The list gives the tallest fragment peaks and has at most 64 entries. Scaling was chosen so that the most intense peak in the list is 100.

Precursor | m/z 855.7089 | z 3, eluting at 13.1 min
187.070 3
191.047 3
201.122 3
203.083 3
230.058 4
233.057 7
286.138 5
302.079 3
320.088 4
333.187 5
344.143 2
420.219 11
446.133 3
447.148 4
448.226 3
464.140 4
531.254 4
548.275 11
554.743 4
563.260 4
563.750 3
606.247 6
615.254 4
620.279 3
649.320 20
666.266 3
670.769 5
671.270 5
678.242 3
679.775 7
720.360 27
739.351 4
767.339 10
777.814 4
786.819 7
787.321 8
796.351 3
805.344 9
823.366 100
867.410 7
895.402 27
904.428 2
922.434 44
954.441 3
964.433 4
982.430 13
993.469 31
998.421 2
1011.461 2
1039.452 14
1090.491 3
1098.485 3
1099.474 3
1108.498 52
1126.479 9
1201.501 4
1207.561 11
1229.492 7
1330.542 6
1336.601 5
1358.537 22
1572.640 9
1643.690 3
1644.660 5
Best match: AGYRDGFGASGSCEVDAVCATQSGTR, probability 99%
PTMs: none
Calculated mass: 2564.1020 Da
Error: +1.1 ppm
Intensity explained: 95%
Backbone bonds with an ion: 19 of 25
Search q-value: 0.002
Order not shown by the fragments: A1-R4, G8-A9, G24-R26
Ion assignments: 187.07 [int DA]; 191.05 [int SC]; 203.08 [int VC]; 233.06 [int CE]; 286.14 [int VDA]; 302.08 [int SCE-H2O]; 320.09 [int SCE]; 333.19 [y3]; 344.14 [int EVD]; 420.22 [y4]; 447.15 [int CEVD]; 448.23 [b4]; 531.25 [y5-NH3]; 548.28 [y5]; 554.74 [b12-H2O²⁺]; 563.26 [b5]; 563.75 [b12²⁺]; 606.25 [b13-H2O²⁺]; 615.25 [b13²⁺]; 620.28 [b6]; 649.32 [y6]; 670.77 [b14-H2O²⁺]; 671.27 [b14-NH3²⁺]; 679.78 [b14²⁺]; 720.36 [y7]; 739.35 [a7]; 767.34 [b7]; 777.81 [b16-H2O²⁺]; 786.82 [b16²⁺]; 787.32 [b16²⁺+i]; 805.34 [y8-H2O]; 823.37 [y8]; 867.41 [a9]; 895.40 [b9]; 904.43 [y9-H2O]; 922.43 [y9]; 954.44 [a10]; 964.43 [b10-H2O]; 982.43 [b10]; 993.47 [y10]; 1011.46 [a11]; 1039.45 [b11]; 1090.49 [y11-H2O]; 1098.49 [a12]; 1108.50 [y11]; 1126.48 [b12]; 1201.50 [a13]; 1207.56 [y12]; 1229.49 [b13]; 1330.54 [a14]; 1336.60 [y13]; 1358.54 [b14]; 1572.64 [b16]; 1643.69 [b17]

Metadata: Proteins were subjected to digestion with trypsin. Instrument: Q Exactive; fragmentation: HCD.